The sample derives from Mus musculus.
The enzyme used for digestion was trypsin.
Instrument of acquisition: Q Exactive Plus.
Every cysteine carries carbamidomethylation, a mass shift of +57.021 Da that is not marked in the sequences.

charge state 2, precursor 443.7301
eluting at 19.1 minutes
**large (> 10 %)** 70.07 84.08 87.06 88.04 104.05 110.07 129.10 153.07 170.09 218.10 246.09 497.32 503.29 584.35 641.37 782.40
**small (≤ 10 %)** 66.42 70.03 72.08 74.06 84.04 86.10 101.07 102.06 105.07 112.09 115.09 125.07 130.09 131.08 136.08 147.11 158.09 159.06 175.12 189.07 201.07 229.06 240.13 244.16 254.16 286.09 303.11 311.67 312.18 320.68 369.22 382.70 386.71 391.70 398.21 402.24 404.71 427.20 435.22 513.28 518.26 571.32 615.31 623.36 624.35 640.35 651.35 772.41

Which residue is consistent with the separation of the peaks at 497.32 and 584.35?
gap=87.03; residue=serine (S); residue mass=87.03

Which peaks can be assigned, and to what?
147.11 [y1 +K], 244.16 [y2 +P], 497.32 [y4 +PR], 584.35 [y5 +S], 641.37 [y6 +G], 772.41 [y7 +M], 386.71 [y7^2+], 246.09 [b2 +NM], 303.11 [b3 +G], 129.10 [y1-18], 130.09 [y1-17], 623.36 [y6-18], 624.35 [y6-17], 312.18 [y6-18^2+], 229.06 [b2-17], 286.09 [b3-17], 87.06 [a1], 218.10 [a2], 435.22 [p-17^2+], 189.07 [internal MG], 254.16 [internal PR], 398.21 [internal GSPR], 70.07 [imm P], 84.08 [imm K-17], 104.05 [imm M], 112.09 [imm R-17]

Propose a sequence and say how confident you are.
* NMGSPRPK	very high, 99%

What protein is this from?
Beta-adducin (Add2, Q9QYB8), residues 452 to 459.

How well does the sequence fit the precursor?
Expected m/z 443.7318; deviation -3.9 ppm.

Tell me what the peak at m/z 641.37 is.
You are looking at y6 at m/z 641.37, which corresponds to the last 6 residues (GSPRPK), charge 1+.